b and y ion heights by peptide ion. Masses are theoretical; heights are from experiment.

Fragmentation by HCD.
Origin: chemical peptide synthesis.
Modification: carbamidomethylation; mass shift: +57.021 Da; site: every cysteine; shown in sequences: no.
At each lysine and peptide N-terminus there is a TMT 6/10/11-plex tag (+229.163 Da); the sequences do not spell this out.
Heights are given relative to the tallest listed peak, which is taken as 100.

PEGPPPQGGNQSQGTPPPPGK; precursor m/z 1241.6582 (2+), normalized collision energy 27
376.2757 4 y1
456.2656 13 b2
513.2870 6 b3
530.3500 4 y3
610.3398 4 b4
627.4027 18 y4
724.4555 15 y5
821.5082 100 y6
922.5559 3 y7
932.5039 4 b7
979.5774 5 y8
985.5183 9 y18++
989.5254 1 b8
1014.0291 4 y19++
1046.5469 1 b9
1107.6360 2 y9
1160.5897 2 b10
1194.6680 2 y10
1288.6483 2 b11
1375.6804 1 b12
1503.7389 2 b13
1560.7604 1 b14
1661.8081 20 b15

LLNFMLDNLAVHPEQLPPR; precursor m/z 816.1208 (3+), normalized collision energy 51
175.1190 28 y1
272.1717 10 y2
343.2543 65 b1
369.2245 30 y3
456.3383 42 b2
482.3085 7 y4
570.3813 100 b3
610.3671 8 y5
717.4497 60 b4
739.4097 4 y6
836.4625 17 y7
848.4902 21 b5
961.5742 3 b6
973.5214 2 y8
1076.6012 9 b7
1190.6440 3 b8

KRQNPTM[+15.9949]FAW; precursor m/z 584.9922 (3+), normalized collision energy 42
205.0972 42 y1
276.1343 12 y2
372.2682 7 b2++
436.2975 4 b3++
493.3190 31 b4++
541.8454 13 b5++
587.4281 3 b1
592.3692 100 b6++
665.8869 29 b7++
739.4211 4 b8++
985.6307 3 b4

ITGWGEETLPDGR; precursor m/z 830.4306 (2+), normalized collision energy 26
175.1190 4 y1
232.1404 100 y2
343.2543 26 b1
347.1674 1 y3
444.2201 15 y4
444.3019 11 b2
501.3234 6 b3
557.3042 4 y5
658.3519 13 y6
687.4027 9 b4
744.4242 3 b5
787.3945 9 y7
873.4668 11 b6
916.4371 2 y8
973.4585 10 y9
1002.5094 12 b7
1103.5570 10 b8
1159.5378 4 y10
1216.6411 25 b9
1317.6069 27 y12
1428.7208 49 b11
1485.7423 2 b12